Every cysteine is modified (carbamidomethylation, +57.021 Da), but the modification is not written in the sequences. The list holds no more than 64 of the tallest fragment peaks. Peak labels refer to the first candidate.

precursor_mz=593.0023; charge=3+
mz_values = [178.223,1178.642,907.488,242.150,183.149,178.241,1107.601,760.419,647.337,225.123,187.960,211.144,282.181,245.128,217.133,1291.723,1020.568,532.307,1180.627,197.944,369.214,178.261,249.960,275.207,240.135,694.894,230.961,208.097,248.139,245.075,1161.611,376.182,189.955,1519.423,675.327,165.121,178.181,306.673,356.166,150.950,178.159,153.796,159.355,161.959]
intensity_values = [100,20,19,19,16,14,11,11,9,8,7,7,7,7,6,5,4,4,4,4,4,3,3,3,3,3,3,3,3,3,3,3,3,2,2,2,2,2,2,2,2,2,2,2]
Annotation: 275.21 [y2 +KK]; 532.31 [y4 +EQ]; 647.34 [y5 +D]; 760.42 [y6 +L]; 907.49 [y7 +F]; 1020.57 [y8 +I]; 1107.60 [y9 +S]; 1178.64 [y10 +A]; 1291.72 [y11 +I]; 694.89 [y12(2+) +P]; 242.15 [b2 +LQ]; 1161.61 [y10-17]; 225.12 [b2-17]; 282.18 [PIA internal]; 369.21 [PIAS internal]
Assignment: LQFPIASIFLDEQKK
Estimated confidence: 99%
Formula: C84H133N19O23 | Error: +1.6 ppm | Explained intensity: 38% | Bonds covered: 11 of 14 | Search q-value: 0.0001 | Residues the ladder does not order: L1-Q2, E12-Q13

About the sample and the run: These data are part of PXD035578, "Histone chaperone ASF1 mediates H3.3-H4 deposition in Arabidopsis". Organism: Arabidopsis thaliana. Digestion of the proteins employed trypsin. Note that fragmentation was by HCD.